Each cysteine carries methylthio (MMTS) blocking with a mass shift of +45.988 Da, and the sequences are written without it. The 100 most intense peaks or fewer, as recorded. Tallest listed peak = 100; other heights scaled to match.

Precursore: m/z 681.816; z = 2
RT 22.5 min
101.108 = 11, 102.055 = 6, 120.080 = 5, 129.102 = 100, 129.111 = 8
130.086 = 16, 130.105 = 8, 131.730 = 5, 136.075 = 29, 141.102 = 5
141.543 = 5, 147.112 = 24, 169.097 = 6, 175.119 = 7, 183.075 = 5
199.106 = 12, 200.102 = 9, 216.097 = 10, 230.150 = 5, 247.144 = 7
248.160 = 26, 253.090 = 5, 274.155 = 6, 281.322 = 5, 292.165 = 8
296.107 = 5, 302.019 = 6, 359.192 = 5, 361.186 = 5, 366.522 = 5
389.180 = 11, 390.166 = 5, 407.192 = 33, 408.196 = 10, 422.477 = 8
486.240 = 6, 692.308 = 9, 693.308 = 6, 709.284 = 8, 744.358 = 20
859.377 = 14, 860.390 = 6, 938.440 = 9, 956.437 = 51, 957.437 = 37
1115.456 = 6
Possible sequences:
1. KYDPN(+0.98)GFYETK (very high)
Molecular formula: C63H87N13O21
Bond coverage: 6 of 10
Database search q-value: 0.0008
Precursor neutral mass: 1361.617 Da
Stretches of unproven order: K1-Y2, G6-E9
Fragment assignments:
| m/z | ion |
|---|---|
| 129.102 | y1-H2O |
| 956.437 | y8 |
| 957.437 | y8 iso1 |
| 407.192 | b3 |
| 136.075 | imm(Y) |
| 248.160 | y2 |
| 147.112 | y1 |
| 744.358 | y6 |
| 130.086 | y1-NH3 |
| 859.377 | y7 |
| 389.180 | b3-H2O |
| 101.108 | a1 |
| 408.196 | b3 iso1 |
| 292.165 | b2 |
| 130.105 | y1-H2O iso1 |
| 709.284 | int. PN(+0.98)GFYE |
| 1115.456 | b9 |
| 102.055 | imm(E) |
| 274.155 | b2-H2O |
| 486.240 | b4-H2O |
| 390.166 | b3-NH3 |
| 120.080 | imm(F) |
| 359.192 | y3-H2O |
| 230.150 | y2-H2O |

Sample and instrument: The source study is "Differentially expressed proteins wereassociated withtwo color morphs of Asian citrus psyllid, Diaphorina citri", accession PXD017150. Species of origin: Diaphorina citri. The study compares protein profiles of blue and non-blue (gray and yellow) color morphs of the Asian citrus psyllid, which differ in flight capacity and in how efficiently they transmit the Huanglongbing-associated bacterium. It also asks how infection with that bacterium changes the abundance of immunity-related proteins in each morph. The protein sample was treated with trypsin for digestion. The measurements were made on Q Exactive.